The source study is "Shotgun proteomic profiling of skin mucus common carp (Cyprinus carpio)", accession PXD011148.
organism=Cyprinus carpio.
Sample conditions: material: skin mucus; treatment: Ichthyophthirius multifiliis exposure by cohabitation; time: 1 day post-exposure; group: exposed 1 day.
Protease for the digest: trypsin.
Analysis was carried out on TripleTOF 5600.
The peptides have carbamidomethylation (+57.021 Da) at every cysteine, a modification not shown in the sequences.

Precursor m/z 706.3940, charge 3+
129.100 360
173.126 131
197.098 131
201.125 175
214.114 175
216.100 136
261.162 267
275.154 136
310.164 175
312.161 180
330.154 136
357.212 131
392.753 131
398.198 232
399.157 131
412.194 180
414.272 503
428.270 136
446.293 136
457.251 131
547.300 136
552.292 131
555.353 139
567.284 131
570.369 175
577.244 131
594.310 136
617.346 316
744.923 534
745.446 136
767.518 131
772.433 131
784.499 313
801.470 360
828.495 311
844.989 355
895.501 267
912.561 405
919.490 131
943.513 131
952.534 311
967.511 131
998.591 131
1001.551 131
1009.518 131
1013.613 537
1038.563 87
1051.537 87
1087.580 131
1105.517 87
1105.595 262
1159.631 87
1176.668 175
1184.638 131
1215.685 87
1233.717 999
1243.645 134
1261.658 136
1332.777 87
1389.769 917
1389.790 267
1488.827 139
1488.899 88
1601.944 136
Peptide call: VNNTSLVGVGYTQTLRPGIK (confidence 99%)
Precursor mass error: -1.8 ppm; Matched intensity: 49%; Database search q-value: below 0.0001; Source protein: Non-selective voltage-gated ion channel VDAC2 (LOC109100970, A0A8C2JT73); Species: Cyprinus carpio; Observed mass: 2116.160 Da; Order not fixed by the main ion series: V1-N2, T14-L15, P17-K20
Fragment ions: y4 = 414.272 | y5 = 570.369 | y7 = 784.499 | y7^2 = 392.753 | y8 = 912.561 | y9 = 1013.613 | y10 = 1176.668 | y11 = 1233.717 | y11^2 = 617.346 | y12 = 1332.777 | y13 = 1389.790 | y14 = 1488.827 | y14^2 = 744.923 | y15 = 1601.944 | y15^2 = 801.470 | y16^2 = 844.989 | y17^2 = 895.501 | y18^2 = 952.534 | y10-NH3 = 1159.631 | y11-H2O = 1215.685 | y18-H2O^2 = 943.513 | SL internal = 201.125 | SLVG internal = 357.212